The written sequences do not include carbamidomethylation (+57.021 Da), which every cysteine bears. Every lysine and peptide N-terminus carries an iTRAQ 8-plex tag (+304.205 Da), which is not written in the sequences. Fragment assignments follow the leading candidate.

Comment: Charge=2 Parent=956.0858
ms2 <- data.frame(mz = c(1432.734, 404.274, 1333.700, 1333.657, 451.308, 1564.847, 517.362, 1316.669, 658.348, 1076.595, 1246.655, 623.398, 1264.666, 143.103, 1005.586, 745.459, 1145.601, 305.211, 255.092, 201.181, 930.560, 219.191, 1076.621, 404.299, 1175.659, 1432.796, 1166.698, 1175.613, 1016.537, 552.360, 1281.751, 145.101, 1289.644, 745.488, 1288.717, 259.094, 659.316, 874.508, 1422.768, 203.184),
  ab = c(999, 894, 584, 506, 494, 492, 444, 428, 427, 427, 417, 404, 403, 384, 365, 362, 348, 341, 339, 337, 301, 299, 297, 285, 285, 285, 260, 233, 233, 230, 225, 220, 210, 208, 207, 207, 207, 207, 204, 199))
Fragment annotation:
451.308,y1 +K
552.360,y2 +T
623.398,y3 +A
1166.698,y8
404.274,b1 +V
517.362,b2 +L
745.488,b4 +LD
874.508,b5 +E
1076.595,b7 +MA
1175.659,b8 +V
1288.717,b9 +I
1264.666,y9-NH3
305.211,tag ion
Assignment: VLLDEMAVIATK
How sure: confident
Modifications: only the fixed ones
Formula: C72[13C]14H151N19[15N]2O24S
Backbone bonds with an ion: 9 of 11
Residues the ladder does not order: L3-D4, M6-A7

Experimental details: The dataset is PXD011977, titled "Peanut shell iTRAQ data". Sample: Arachis hypogaea. Sample conditions: run type: fraction series; material: shell; extract: high-pH reversed-phase peptide fraction; itraq channels: mixed treatment conditions. Peptides were generated by digestion with trypsin. MS used: TripleTOF 5600.